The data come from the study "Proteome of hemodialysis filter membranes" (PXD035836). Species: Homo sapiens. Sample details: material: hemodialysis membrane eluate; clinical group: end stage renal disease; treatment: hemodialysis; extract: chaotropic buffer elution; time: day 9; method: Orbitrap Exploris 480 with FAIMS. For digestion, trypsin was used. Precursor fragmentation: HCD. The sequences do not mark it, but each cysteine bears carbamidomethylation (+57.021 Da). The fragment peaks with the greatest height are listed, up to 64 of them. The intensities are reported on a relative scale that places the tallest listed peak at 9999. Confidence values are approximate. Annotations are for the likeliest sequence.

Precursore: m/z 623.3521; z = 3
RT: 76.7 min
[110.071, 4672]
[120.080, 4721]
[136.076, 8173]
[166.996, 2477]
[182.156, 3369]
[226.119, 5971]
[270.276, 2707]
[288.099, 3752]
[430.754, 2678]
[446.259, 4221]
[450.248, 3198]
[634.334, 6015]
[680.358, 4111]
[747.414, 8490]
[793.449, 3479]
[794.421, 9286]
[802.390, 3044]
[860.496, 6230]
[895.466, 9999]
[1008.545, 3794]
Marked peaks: y7 (794.42) | y8 (895.47) | y9 (1008.55) | b5 (450.25) | b7 (634.33) | b8 (747.41) | b9 (860.50) | b9 2+ (430.75) | GAP internal (226.12) | imm. H (110.07) | imm. Y (136.08)
ID: HALGAPSLLLTGTQLYGR
Confidence: 90%
Other candidates: -
PTMs: none | Elemental formula: C84H138N24O24 | Error: +1.5 ppm | Backbone bonds with an ion: 6 of 17 | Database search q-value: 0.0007 | Protein match: Integrin alpha-IIb (ITGA2B, P08514) | Taxon: Homo sapiens